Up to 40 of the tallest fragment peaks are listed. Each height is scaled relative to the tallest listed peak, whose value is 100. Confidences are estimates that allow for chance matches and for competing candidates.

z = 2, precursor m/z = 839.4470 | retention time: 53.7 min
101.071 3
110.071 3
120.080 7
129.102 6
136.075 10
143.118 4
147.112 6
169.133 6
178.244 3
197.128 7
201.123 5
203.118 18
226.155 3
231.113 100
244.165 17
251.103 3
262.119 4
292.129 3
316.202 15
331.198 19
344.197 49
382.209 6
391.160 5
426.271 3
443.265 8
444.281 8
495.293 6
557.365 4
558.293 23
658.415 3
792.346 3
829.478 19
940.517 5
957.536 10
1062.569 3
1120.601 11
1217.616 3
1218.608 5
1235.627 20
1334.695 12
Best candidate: (+26.02)-FGIVDYQGNTILSPK, probability 90%
Theoretical neutral mass: 1676.8774 Da
Precursor mass error: +1.2 ppm
Backbone bonds with an ion: 12 of 14
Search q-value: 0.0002
Measured neutral mass: 1676.879 Da
Fragment assignments: b_2 (231.113), b_3 (344.197), b_5 (558.293), y_11 (1235.627), y_8 (829.478), y_3 (331.198), a_2 (203.118), y_2 (244.165), a_3 (316.202), y_12 (1334.695), y_10 (1120.601), immonium Y (136.075), y_9 (957.536), b_4 (443.265), y_4 (444.281), immonium F (120.080), y_1-H2O (129.102), y_1 (147.112), y_9-NH3 (940.517), y_11-NH3 (1218.608), internal LS (201.123), y_5 (557.365), y_4-H2O (426.271), y_6 (658.415), immonium Q (101.071), y_11-H2O (1217.616), internal YQ (292.129), y_2-H2O (226.155)

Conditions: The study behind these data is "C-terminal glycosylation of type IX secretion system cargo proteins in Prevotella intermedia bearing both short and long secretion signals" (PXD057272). The origin of the sample is Prevotella intermedia ATCC 25611 = DSM 20706. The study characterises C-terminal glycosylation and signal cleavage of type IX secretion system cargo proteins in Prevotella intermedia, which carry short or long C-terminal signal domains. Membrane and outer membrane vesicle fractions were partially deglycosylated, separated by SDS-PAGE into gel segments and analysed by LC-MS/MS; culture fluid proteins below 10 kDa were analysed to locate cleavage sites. The sample: strain: ATCC 25611; medium: brain-heart infusion and tryptic soy broth with hemin, vitamin K and cysteine; time: 24 h growth. Proteins were digested with trypsin. Acquisition was done on Orbitrap Fusion Lumos.